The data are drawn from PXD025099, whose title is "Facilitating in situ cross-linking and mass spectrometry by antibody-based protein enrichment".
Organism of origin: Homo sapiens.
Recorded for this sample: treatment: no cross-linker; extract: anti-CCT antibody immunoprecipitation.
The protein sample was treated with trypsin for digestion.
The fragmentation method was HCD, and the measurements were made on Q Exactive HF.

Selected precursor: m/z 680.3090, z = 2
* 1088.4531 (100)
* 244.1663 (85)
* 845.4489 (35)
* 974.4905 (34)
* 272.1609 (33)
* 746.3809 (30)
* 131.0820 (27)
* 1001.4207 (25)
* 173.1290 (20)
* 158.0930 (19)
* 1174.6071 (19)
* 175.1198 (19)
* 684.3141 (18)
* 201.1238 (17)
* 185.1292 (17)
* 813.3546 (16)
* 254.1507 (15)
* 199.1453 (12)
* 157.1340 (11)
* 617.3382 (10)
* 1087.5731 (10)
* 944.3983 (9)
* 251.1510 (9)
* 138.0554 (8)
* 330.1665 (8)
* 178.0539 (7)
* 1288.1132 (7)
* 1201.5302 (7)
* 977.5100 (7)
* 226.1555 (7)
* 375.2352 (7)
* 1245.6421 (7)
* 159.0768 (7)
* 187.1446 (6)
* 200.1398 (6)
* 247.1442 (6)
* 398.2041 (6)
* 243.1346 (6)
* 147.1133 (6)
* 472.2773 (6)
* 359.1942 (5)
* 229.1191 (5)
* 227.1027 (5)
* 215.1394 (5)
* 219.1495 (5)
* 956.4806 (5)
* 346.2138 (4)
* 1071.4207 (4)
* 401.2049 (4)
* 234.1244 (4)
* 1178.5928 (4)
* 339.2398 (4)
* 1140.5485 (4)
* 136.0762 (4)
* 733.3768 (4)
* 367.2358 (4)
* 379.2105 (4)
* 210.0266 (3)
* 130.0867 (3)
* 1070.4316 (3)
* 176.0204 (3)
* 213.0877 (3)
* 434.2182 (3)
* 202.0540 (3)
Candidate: (cam)-TLSGMESYC(cam)VR, probability 0.75; or none of these, probability 0.25
Neutral mass: 1358.603 Da
Interpreted peaks: a1 = 131.0820, imm. Y = 136.0762, y1-17 = 158.0930, b1 = 159.0768, int LS-28 = 173.1290, y1 = 175.1198, int LS = 201.1238, a2 = 244.1663, b2-18 = 254.1507, b2 = 272.1609, b3 = 359.1942, b4-18 = 398.2041, y3 = 434.2182, y5 = 684.3141, y6 = 813.3546, y7 = 944.3983, y8 = 1001.4207, y9-18 = 1070.4316, y9-17 = 1071.4207, y9 = 1088.4531, y10 = 1201.5302